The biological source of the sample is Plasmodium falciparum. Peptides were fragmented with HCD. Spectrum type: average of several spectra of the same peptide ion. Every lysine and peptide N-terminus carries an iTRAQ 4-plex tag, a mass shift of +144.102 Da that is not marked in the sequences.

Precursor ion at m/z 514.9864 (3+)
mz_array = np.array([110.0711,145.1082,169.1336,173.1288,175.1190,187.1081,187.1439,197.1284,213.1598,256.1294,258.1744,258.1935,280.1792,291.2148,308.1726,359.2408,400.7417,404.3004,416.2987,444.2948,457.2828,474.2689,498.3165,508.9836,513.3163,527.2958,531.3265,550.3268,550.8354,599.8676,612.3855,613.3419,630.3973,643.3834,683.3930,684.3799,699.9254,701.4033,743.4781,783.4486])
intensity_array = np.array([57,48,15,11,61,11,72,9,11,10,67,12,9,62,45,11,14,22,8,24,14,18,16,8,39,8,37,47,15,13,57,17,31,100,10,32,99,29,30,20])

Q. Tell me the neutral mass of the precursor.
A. Multiplying (m/z − 1.00728) by 3 gives a neutral mass of 1541.937 Da.

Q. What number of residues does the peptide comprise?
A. Residues: 13.

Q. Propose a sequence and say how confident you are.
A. LSVSVLVADAIRR (confidence 99%)

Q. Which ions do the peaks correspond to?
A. 175.1190 (y1 +R); 258.1744 (y4++ +AIR); 701.4033 (y6 +AD); 400.7417 (y7++ +V); 457.2828 (y8++ +L); 599.8676 (y11++ +VSV); 643.3834 (y12++ +S); 258.1935 (b1 +L); 444.2948 (b3 +SV); 531.3265 (b4 +S); 630.3973 (b5 +V); 743.4781 (b6 +L); 498.3165 (y4-NH3); 613.3419 (y5-NH3); 683.3930 (y6-H2O); 684.3799 (y6-NH3); 783.4486 (y7-NH3); 513.3163 (b4-H2O); 612.3855 (b5-H2O); 416.2987 (a3); 508.9836 (precursor-H2O+++); 187.1081 (internal SV); 213.1598 (internal VL); 145.1082 (tag ion)

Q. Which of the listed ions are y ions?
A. y1, y4, y6, y7, y8, y11 and y12.

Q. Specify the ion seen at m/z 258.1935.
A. Peak m/z 258.1935 -> b1: the first residue (L), charge 1+.